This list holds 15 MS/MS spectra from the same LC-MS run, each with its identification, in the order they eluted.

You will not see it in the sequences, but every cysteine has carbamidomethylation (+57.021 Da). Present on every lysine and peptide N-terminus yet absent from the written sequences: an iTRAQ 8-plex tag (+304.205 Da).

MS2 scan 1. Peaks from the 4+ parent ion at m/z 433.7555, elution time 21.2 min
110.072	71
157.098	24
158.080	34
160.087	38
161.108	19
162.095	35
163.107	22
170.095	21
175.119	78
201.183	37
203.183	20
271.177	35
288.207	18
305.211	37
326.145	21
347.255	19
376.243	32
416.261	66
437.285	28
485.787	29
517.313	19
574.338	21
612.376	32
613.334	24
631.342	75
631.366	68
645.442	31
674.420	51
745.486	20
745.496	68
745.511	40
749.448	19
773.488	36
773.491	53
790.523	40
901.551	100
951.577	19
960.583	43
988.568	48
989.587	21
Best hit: RVGGVQSLGGTGALR
How sure: 0.99
Peak annotations:
ion	m/z
y1	175.119
y2	288.207
y4	416.261
y5	517.313
y6	574.338
y7	631.342
b4	674.420
b5	773.491
b6	901.551
b7	988.568
y2-NH3	271.177
y7-H2O	613.334
b7-H2O^2	485.787
a5	745.496
a7	960.583
VG internal	157.098
tag ion	305.211

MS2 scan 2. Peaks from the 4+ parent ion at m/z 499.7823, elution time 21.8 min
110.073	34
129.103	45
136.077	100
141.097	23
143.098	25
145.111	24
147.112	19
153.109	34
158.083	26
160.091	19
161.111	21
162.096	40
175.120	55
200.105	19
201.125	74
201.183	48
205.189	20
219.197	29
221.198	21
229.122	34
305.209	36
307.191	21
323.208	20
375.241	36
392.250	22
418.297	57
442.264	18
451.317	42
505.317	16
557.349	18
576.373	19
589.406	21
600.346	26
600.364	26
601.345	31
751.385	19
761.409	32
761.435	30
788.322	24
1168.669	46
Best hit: LPSRPGAQGVEPQSLR
How sure: 0.90
Peak annotations:
ion	m/z
y1	175.120
y3	375.241
y5	600.346
b1	418.297
b9	1168.669

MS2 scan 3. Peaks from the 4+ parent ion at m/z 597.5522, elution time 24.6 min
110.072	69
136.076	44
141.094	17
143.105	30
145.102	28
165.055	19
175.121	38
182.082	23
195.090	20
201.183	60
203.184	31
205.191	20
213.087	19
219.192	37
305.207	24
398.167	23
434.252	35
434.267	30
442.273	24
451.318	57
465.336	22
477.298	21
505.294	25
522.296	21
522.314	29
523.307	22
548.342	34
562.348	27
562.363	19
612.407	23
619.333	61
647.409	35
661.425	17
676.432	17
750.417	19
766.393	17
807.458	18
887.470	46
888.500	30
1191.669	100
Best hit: EANFTVSSMHGDMPQK
How sure: 0.90
Peak annotations:
ion	m/z
y1	451.318
y3	676.432
y4	807.458
b1	434.252
b2	505.294
b3	619.333
b4	766.393
y2-NH3	562.348
a2	477.298
immonium H	110.072

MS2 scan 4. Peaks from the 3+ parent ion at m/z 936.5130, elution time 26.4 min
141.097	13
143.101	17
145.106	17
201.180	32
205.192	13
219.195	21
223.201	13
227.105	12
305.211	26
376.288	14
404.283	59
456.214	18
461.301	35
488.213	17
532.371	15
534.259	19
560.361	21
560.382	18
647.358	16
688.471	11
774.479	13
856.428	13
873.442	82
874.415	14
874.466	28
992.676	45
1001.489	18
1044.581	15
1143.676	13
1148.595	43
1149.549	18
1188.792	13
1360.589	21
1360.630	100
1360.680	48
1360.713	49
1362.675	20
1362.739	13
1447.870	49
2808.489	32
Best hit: VGVKPVGSDPDFQPELSGAGSR
How sure: 0.90
Peak annotations:
ion	m/z
y6	534.259
y7	647.358
y9	873.442
y10	1001.489
y13	1360.630
b1	404.283
b2	461.301
b3	560.361
b4	992.676
b6	1188.792
b9	1447.870
y9-NH3	856.428
a1	376.288
a3	532.371
PDFQ internal	488.213
tag ion	305.211

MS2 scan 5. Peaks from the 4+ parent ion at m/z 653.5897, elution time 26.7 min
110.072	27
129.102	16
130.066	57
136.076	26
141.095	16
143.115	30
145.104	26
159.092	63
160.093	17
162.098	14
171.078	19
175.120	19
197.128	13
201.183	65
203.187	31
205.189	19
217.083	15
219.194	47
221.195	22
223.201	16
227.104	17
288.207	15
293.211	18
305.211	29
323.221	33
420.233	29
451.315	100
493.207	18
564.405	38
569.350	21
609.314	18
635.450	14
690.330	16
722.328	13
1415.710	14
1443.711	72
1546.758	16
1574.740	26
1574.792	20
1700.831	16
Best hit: DNTRPGANSPEMWSEAIK
How sure: 0.90
Peak annotations:
ion	m/z
y1	451.315
y2	564.405
y3	635.450
b1	420.233
b9^2	609.314
b11	1443.711
b12	1574.740
a11	1415.710
a12	1546.758
immonium W	159.092
tag ion	305.211

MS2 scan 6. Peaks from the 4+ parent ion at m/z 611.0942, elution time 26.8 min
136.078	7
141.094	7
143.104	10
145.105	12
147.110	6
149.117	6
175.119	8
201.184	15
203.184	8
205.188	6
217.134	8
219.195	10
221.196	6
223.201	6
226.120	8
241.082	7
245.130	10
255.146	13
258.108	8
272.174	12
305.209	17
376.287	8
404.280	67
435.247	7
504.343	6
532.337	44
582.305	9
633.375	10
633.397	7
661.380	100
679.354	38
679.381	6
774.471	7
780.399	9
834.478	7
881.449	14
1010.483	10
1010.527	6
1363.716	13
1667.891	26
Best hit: VQEIPQKETTPFYPR
How sure: 0.99
Peak annotations:
ion	m/z
y1	175.119
y2	272.174
y4	582.305
y5	679.354
y6	780.399
y7	881.449
y8	1010.483
y11	1667.891
b1	404.280
b2	532.337
b3	661.380
b4	774.471
y2-NH3	255.146
y14-H2O^2	1010.527
a1	376.287
a2	504.343
PF-CO internal	217.134
PF internal	245.130
QE internal	258.108
immonium Y	136.078
tag ion	305.209

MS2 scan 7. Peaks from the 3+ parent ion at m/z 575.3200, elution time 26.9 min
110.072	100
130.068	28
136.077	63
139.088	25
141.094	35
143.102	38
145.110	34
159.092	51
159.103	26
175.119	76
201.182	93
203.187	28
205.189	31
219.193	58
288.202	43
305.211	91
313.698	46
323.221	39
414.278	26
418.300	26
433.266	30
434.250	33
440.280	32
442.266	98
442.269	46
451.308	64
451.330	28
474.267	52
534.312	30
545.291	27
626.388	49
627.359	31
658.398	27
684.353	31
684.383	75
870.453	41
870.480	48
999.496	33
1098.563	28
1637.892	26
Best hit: HLAVEWGPQNIR
How sure: 0.99
Peak annotations:
ion	m/z
y1	175.119
y2	288.202
y5	627.359
y6	684.383
y7	870.453
y8	999.496
y9	1098.563
b1	442.269
b3	626.388
b3^2	313.698
a1	414.278
immonium H	110.072
immonium W	159.092
tag ion	305.211

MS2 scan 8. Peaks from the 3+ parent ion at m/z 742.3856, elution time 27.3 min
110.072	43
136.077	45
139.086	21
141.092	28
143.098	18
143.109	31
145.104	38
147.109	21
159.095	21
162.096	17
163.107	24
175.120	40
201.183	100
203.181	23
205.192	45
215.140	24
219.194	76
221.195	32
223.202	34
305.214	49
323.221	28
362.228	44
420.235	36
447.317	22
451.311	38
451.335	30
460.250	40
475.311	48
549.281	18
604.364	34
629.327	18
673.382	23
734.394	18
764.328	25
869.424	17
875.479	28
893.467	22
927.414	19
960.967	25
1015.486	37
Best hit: DEDNKFFFNPSTR
How sure: 0.90
Peak annotations:
ion	m/z
y1	175.120
y4	460.250
y8	1015.486
b1	420.235
b2	549.281
tag ion	305.214

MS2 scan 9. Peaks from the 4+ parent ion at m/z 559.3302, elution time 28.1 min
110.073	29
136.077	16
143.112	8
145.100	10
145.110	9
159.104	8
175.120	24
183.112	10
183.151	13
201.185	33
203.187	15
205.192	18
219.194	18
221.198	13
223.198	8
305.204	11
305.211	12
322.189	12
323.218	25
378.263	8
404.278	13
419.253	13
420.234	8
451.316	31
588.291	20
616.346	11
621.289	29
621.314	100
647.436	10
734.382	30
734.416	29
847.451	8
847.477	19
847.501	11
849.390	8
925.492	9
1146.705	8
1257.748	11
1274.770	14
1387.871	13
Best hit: NSDILIQTELRPVK
How sure: 0.90
Peak annotations:
ion	m/z
y1	451.316
y3	647.436
y7	1146.705
y8	1274.770
b1	419.253
b3	621.314
b5	847.477
y8-NH3	1257.748
tag ion	305.211

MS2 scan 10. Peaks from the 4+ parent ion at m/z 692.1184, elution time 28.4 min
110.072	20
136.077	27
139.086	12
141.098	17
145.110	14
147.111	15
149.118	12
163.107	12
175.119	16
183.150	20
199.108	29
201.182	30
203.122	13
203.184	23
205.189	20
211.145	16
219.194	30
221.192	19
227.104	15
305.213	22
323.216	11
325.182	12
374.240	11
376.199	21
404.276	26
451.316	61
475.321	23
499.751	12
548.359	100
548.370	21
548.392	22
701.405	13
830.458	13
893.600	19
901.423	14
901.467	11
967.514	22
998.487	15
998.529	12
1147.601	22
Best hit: KGVPELEQYDPPELADGSGR
How sure: 0.90
Peak annotations:
ion	m/z
y1	175.119
y4	376.199
y9	901.423
y10	998.487
y10^2	499.751
b3	893.600
immonium Y	136.077
tag ion	305.213

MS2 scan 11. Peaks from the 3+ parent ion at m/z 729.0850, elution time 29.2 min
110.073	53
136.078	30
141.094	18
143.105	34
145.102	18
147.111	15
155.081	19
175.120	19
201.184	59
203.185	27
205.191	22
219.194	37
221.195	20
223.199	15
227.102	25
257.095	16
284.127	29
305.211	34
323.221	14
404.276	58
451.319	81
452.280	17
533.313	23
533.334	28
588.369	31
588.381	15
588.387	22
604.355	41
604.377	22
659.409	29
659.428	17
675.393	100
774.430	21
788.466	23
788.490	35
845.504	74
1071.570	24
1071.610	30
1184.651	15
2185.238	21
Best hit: VEAALGPELVQDAHK
How sure: 0.99
Peak annotations:
ion	m/z
y1	451.319
y2	588.381
y3	659.409
y4	774.430
b1	404.276
b2	533.313
b3	604.355
b4	675.393
b5	788.490
b6	845.504
b8	1071.610
b9	1184.651
parent	2185.238
GP internal	155.081
PE internal	227.102
immonium H	110.073
tag ion	305.211

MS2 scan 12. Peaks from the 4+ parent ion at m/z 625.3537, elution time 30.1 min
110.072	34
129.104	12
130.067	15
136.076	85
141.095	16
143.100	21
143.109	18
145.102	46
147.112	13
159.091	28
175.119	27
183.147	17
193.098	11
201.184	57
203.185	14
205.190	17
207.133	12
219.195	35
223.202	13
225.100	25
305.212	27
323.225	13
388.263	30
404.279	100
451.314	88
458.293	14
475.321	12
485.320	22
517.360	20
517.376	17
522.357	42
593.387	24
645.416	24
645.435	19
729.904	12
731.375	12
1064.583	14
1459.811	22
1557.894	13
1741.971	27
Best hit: VLQIVTNRDDVQGYAAK
How sure: 0.99
Peak annotations:
ion	m/z
y1	451.314
y2	522.357
y3	593.387
b1	404.279
b2	517.360
b3	645.416
b10^2	729.904
b11	1557.894
immonium Y	136.076
tag ion	305.212

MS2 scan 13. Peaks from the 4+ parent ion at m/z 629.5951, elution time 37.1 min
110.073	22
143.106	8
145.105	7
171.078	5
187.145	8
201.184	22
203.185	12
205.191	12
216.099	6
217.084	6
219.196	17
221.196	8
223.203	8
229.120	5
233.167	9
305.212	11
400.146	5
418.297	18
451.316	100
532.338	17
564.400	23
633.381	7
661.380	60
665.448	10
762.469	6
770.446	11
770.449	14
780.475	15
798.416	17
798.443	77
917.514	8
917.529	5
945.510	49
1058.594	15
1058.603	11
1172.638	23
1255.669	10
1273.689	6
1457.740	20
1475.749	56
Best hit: LNEHFLNTSDFLDTIK
How sure: 0.99
Peak annotations:
ion	m/z
y1	451.316
y2	564.400
y3	665.448
y4	780.475
b1	418.297
b2	532.338
b3	661.380
b4	798.443
b5	945.510
b6	1058.594
b7	1172.638
b8	1273.689
b10	1475.749
y4-H2O	762.469
b8-H2O	1255.669
b10-H2O	1457.740
a3	633.381
a4	770.446
a5	917.514
NT internal	216.099
DT internal	217.084
LD internal	229.120
immonium H	110.073
tag ion	305.212

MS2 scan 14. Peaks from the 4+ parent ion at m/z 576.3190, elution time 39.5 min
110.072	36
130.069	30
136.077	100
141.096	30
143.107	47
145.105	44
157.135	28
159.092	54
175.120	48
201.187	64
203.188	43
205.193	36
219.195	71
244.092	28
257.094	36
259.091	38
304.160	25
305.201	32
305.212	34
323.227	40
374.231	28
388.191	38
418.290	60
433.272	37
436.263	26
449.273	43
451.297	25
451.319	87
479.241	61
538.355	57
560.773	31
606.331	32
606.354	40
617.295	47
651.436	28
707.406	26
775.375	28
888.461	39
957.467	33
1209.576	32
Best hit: HSMDLSYALETVLSK
How sure: 0.90
Peak annotations:
ion	m/z
y1	451.319
y2	538.355
y3	651.436
b4	775.375
b4^2	388.191
b5	888.461
b8	1209.576
b6-H2O	957.467
b6-H2O^2	479.241
b7-H2O^2	560.773
immonium H	110.072
immonium Y	136.077
tag ion	305.212

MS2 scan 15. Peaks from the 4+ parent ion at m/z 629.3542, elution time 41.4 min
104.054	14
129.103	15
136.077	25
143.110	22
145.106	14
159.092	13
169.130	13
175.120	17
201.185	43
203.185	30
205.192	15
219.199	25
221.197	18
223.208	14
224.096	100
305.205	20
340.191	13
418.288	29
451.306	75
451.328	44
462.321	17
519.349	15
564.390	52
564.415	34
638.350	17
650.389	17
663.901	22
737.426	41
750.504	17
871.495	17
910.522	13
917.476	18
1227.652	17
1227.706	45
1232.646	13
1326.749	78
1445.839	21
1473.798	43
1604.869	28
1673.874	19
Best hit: ELNARPLEVFMCSVLK
How sure: 0.90
Peak annotations:
ion	m/z
y4	750.504
y5	910.522
b8	1227.706
b9	1326.749
b10^2	737.426
b11	1604.869
b5-NH3	871.495
b13-H2O^2	917.476
a2	519.349
immonium M	104.054

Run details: Organism: Felis catus. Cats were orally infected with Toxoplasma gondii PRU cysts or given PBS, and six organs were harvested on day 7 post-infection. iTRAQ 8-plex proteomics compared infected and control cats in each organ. Conditions of this sample: time: 7 days post-infection. Proteolysis was carried out with trypsin. MS used: TripleTOF 5600.